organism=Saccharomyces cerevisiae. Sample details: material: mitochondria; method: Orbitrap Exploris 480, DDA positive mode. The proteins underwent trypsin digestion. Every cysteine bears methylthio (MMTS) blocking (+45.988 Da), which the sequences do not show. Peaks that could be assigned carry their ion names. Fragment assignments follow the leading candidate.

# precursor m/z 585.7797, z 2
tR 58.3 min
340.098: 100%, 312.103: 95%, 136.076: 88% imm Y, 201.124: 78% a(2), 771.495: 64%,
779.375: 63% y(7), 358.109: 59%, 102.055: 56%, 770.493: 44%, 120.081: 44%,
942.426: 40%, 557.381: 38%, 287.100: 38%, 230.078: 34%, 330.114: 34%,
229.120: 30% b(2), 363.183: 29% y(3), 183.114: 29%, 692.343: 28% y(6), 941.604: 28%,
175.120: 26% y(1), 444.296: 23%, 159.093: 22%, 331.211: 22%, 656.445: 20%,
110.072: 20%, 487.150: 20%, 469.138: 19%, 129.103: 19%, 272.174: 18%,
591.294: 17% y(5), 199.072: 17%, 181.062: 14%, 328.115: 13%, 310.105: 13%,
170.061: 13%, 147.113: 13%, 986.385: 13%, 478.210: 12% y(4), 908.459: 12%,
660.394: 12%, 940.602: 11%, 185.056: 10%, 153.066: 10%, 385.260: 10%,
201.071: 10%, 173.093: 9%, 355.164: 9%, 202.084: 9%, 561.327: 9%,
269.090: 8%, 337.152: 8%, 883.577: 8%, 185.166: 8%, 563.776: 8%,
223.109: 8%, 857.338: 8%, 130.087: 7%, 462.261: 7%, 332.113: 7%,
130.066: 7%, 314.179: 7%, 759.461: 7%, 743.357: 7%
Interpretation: DLYSTLDGMR
Confidence: fairly high
Mods: none | Theoretical neutral mass: 1169.5387 Da | Precursor mass error: +5.3 ppm | Intensity explained: 24% | Cleavages seen: 7 of 9 | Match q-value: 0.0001 | From protein: Uncharacterized protein YOR385W (YOR385W, Q08909) | Residues: 172-181 | Protein's organism: Saccharomyces cerevisiae